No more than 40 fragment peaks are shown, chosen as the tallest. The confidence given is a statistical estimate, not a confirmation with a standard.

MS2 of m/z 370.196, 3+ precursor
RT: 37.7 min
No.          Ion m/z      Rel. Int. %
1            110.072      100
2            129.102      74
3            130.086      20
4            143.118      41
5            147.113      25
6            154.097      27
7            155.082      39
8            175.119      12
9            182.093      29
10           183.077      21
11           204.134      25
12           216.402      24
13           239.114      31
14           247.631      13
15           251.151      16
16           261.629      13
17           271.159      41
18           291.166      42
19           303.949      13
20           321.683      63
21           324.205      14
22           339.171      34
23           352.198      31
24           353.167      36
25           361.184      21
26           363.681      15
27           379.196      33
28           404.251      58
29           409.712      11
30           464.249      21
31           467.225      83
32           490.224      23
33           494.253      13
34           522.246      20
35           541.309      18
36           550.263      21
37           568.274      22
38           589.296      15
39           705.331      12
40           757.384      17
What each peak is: nothing assigned
Candidate sequences: unidentified

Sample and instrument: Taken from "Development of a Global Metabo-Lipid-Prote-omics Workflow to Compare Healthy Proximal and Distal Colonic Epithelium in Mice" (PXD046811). The material is from Mus musculus. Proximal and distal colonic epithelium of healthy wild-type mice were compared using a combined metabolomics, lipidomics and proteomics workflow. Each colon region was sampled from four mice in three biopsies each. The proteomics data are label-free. Experimental condition: genotype: wild type; health: healthy. The protease used was trypsin. Recorded with HCD fragmentation (instrument: Q Exactive HF-X).